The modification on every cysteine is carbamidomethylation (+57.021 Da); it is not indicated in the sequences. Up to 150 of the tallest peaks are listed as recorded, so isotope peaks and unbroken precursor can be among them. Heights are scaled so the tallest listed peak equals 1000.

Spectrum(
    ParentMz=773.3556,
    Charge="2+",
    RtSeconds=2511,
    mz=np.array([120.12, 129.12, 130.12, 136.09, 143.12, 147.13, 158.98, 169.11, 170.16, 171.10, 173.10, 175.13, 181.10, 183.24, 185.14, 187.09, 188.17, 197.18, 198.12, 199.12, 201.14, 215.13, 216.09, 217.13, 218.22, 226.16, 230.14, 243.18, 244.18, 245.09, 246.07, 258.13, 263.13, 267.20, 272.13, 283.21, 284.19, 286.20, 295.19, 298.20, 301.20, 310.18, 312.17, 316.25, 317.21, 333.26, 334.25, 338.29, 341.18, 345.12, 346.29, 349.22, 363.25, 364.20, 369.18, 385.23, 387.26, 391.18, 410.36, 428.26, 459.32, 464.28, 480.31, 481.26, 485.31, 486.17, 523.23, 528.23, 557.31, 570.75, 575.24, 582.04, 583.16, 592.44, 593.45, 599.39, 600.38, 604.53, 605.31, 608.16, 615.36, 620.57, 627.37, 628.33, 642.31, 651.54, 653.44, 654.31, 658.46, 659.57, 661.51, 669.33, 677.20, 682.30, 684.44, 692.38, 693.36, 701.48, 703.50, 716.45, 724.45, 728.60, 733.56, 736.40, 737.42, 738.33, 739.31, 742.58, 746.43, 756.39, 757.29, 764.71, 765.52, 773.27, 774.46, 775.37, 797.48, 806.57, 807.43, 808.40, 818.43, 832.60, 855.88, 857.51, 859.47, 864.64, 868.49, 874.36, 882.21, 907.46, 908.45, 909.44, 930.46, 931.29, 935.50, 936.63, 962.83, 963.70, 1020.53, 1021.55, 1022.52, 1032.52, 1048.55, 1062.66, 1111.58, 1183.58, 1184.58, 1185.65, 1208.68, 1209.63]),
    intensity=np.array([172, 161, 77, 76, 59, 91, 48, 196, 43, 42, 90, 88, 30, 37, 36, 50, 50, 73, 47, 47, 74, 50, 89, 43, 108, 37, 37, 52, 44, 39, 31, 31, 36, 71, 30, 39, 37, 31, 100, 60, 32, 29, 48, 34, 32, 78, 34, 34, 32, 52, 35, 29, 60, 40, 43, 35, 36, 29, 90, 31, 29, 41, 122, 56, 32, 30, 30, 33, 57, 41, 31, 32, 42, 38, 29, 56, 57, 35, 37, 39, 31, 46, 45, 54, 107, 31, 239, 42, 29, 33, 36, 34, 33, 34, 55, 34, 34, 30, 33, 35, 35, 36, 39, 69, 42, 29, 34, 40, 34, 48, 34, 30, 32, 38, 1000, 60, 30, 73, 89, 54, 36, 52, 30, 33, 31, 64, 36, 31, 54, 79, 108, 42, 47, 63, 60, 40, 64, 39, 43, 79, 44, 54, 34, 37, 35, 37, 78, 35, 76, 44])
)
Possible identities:
1) NTFYITDVQDSDK | confident, 99%
Calculated monoisotopic mass: 1544.6995 Da; Explained intensity: 12%; Bonds covered: 8 of 12; Source protein: Uncharacterized protein (A0A913Y3E8); Residues: 259-271; Taxon: Exaiptasia diaphana; Order not fixed by the main ion series: N1-T2, D7-Q9, S11-D12
Annotated peaks: 147.13 y1, 349.22 y3, 464.28 y4, 806.57 y7, 907.46 y8, 1020.53 y9, 1183.58 y10, 216.09 b2, 363.25 b3, 129.12 y1-H2O, 345.12 b3-H2O, 120.12 immonium F, 136.09 immonium Y

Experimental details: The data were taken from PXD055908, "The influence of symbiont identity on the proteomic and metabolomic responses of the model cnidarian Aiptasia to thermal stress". The analysed material came from Exaiptasia diaphana. Experimental condition: material: host tissue fraction (symbionts removed). Enzyme: trypsin. Which instrument and fragmentation? Orbitrap Fusion Lumos and HCD. MS2 resolution: low (0.5 m/z tolerance).